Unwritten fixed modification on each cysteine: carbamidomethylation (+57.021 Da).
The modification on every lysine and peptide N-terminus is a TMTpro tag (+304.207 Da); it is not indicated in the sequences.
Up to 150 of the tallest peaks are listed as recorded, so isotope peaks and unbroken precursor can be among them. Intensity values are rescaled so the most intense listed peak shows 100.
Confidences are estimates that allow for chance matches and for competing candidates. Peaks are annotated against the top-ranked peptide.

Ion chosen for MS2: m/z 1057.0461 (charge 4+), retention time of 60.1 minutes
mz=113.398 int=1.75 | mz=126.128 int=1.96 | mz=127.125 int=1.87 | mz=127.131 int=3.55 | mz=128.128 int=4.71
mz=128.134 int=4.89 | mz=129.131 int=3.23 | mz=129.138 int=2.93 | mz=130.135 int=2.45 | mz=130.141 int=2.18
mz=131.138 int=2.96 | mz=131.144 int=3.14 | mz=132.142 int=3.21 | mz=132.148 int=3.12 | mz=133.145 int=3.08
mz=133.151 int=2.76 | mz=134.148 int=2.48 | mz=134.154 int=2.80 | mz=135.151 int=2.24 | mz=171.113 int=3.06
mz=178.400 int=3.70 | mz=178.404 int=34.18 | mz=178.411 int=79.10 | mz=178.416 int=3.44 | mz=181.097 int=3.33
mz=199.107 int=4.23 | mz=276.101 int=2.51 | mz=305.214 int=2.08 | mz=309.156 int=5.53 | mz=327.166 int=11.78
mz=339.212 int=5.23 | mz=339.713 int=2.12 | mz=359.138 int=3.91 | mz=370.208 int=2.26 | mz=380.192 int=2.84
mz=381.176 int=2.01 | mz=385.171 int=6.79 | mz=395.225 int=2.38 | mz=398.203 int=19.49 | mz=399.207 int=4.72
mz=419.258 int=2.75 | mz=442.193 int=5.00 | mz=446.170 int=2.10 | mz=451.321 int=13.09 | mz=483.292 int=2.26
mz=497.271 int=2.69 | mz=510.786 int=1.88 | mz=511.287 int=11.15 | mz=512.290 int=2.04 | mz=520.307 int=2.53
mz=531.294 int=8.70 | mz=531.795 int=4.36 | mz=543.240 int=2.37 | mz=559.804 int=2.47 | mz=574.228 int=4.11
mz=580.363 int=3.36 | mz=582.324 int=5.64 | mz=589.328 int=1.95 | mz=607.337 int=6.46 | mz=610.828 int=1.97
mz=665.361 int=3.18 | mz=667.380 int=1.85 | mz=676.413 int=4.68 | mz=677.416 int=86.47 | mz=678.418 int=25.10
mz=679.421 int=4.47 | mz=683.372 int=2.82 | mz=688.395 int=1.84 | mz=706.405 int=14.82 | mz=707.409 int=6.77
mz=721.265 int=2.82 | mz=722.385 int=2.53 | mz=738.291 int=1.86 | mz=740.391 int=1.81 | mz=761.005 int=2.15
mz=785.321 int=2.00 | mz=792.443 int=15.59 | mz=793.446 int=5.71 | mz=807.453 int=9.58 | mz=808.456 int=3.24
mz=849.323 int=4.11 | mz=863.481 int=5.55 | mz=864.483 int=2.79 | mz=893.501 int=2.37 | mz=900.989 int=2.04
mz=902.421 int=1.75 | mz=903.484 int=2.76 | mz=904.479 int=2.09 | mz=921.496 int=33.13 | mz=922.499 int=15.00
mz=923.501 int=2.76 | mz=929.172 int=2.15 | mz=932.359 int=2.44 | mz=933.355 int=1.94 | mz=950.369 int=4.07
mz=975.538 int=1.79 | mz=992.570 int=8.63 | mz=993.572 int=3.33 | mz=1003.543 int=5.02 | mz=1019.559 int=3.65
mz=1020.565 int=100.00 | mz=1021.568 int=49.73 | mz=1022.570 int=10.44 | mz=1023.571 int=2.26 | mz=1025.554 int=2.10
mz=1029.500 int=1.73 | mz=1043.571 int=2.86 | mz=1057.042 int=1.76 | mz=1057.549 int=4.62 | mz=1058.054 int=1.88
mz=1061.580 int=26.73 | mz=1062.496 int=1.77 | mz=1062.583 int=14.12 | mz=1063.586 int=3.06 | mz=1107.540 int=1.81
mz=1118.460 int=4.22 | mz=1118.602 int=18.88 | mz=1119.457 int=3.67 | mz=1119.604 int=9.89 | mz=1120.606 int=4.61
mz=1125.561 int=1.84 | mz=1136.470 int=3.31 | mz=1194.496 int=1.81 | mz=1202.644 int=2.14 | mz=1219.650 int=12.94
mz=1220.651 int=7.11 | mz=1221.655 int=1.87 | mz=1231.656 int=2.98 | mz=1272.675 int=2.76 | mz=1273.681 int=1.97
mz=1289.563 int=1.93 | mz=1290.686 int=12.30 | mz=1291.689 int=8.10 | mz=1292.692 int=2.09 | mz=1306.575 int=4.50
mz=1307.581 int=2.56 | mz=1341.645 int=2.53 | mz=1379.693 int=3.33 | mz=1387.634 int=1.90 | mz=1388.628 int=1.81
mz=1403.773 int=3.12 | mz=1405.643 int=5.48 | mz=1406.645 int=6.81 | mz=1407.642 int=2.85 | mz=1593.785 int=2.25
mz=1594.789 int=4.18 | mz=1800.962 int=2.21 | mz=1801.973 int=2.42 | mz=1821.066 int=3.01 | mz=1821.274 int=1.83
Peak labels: 451.32 is y1+; 580.36 is y2+; 677.42 is y3+; 339.21 is y3++; 792.44 is y4+; 863.48 is y5+; 1061.58 is y7+; 531.29 is y7++; 1118.60 is y8+; 559.80 is y8++; 1219.65 is y9+; 1290.69 is y10+; 1403.77 is y11+; 1800.96 is y15+; 900.99 is y15++; 419.26 is b1+; 520.31 is b2+; 607.34 is b3+; 706.41 is b4+; 807.45 is b5+; 921.50 is b6+; 1020.57 is b7+; 1231.66 is b9+; 1593.79 is b12+; 1043.57 is y7-H2O+; 1272.68 is y10-H2O+; 1594.79 is y28-NH3++; 589.33 is b3-H2O+; 688.40 is b4-H2O+; 903.48 is b6-H2O+; 1003.54 is b7-NH3+; 893.50 is a6+; 992.57 is a7+; 1057.04 is parent++++; 171.11 is internal GI; 181.10 is internal PT-H2O; 199.11 is internal PT; 276.10 is internal QM[+15.9949]; 309.16 is internal PTQ-H2O; 327.17 is internal PTQ; 359.14 is internal PNM[+15.9949]; 385.17 is internal PTAD; 398.20 is internal PTQA; 446.17 is internal PNM[+15.9949]S; 511.29 is internal PTQAI; 574.23 is internal PNM[+15.9949]SQ; 582.32 is internal PTQAIA; 721.27 is internal PNM[+15.9949]SQM[+15.9949]; 305.21 is tag ion; 126.13 is reporter ion; 127.13 is reporter ion; 127.13 is reporter ion; 128.13 is reporter ion; 128.13 is reporter ion; 129.13 is reporter ion; 129.14 is reporter ion; 130.14 is reporter ion; 130.14 is reporter ion; 131.14 is reporter ion; 131.14 is reporter ion; 132.14 is reporter ion; 132.15 is reporter ion; 133.15 is reporter ion; 133.15 is reporter ion; 134.15 is reporter ion; 134.15 is reporter ion; 135.15 is reporter ion; 339.71 is y3++ isotope; 399.21 is internal PTQA isotope; 512.29 is internal PTQAI isotope; 531.80 is y7++ isotope; 678.42 is y3+ isotope; 679.42 is y3+ 2nd isotope; 707.41 is b4+ isotope; 793.45 is y4+ isotope; 808.46 is b5+ isotope; 864.48 is y5+ isotope; 922.50 is b6+ isotope; 923.50 is b6+ 2nd isotope; 993.57 is a7+ isotope; 1021.57 is b7+ isotope; 1022.57 is b7+ 2nd isotope; 1023.57 is b7+ 3rd isotope; 1062.58 is y7+ isotope; 1063.59 is y7+ 2nd isotope; 1119.60 is y8+ isotope; 1120.61 is y8+ 2nd isotope; 1220.65 is y9+ isotope; 1221.66 is y9+ 2nd isotope; 1273.68 is y10-H2O+ isotope; 1291.69 is y10+ isotope; 1292.69 is y10+ 2nd isotope; 1801.97 is y15+ isotope
Best hit: NTSVTNVPNM[+15.9949]SQM[+15.9949]QTSVGIVPTQAIATGPTADPEK
Match confidence: confident, 99%
Elemental formula: C166[13C]14H300N44[15N]4O63S2; Theoretical neutral mass: 4224.1539 Da; Bond coverage: 20 of 34; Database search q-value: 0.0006; Protein: CREB-binding protein (CREBBP, Q92793); Species: Homo sapiens; Precursor neutral mass: 4224.155 Da; Stretches of unproven order: P8-N9, M10-Q12, M13-V20, P21-A24, P29-T30

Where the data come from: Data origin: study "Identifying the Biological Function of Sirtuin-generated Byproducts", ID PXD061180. In terms of species, the sample is from Homo sapiens. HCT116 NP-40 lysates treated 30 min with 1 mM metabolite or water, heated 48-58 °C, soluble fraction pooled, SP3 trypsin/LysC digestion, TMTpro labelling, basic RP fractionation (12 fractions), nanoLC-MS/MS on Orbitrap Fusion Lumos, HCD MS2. Experimental condition: strain: HCT116; material: cell lysate; extract: soluble fraction after 48-58 °C heat gradient; multiplexed treatments: water control, O-acetyl-ADP-ribose, ADP-ribose, nicotinamide, NAD, AMP (1 mM each). Protease: trypsin. Precursors were fragmented using HCD; instrument: Orbitrap Fusion Lumos.